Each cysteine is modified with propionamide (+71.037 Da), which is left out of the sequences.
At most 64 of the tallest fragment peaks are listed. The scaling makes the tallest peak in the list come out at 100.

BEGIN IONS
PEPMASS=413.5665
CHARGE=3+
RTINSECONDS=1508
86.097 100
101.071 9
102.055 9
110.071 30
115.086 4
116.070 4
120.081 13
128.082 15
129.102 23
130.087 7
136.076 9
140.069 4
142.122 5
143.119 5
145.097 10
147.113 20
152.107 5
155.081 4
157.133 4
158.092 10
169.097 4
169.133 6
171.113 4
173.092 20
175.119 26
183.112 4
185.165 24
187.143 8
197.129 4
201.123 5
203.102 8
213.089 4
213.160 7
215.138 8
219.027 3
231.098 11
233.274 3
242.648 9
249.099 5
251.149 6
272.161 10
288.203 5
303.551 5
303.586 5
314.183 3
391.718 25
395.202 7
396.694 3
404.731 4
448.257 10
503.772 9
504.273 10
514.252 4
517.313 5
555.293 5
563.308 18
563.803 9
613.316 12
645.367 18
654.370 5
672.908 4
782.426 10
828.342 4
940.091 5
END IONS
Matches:
1. LTELHQQTIR [confident, 99%]
Elemental formula: C53H91N17O17
Error: -0.2 ppm
Share of listed intensity explained: 53%
Bond coverage: 8 of 9
Protein match: Synaptic nuclear envelope protein (Syne-1, Q7YS00)
Protein positions: 546-555
Order not fixed by the main ion series: Q7-T8
Explained peaks: [(86.097, "imm(L/I)"), (101.071, "imm(Q)"), (102.055, "imm(E)"), (110.071, "imm(H)"), (158.092, "y1-17"), (175.119, "y1"), (187.143, "a2"), (197.129, "b2-18"), (203.102, "int TE-28"), (213.089, "int TE-18"), (215.138, "b2"), (231.098, "int TE"), (251.149, "int LH"), (288.203, "y2"), (314.183, "y5-18(2+)"), (391.718, "y6(2+)"), (448.257, "y7(2+)"), (503.772, "y8-18(2+)"), (504.273, "y8-17(2+)"), (517.313, "y4"), (563.308, "y9(2+)"), (645.367, "y5"), (782.426, "y6")]

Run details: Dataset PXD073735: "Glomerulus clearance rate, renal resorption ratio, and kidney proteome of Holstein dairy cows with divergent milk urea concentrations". Material from Bos taurus was analysed. Sample conditions: strain: German Holstein; material: kidney cortex and medulla; medium: total mixed ration, 15% crude protein. The digest was prepared with trypsin. Spectra were acquired on Q Exactive HF.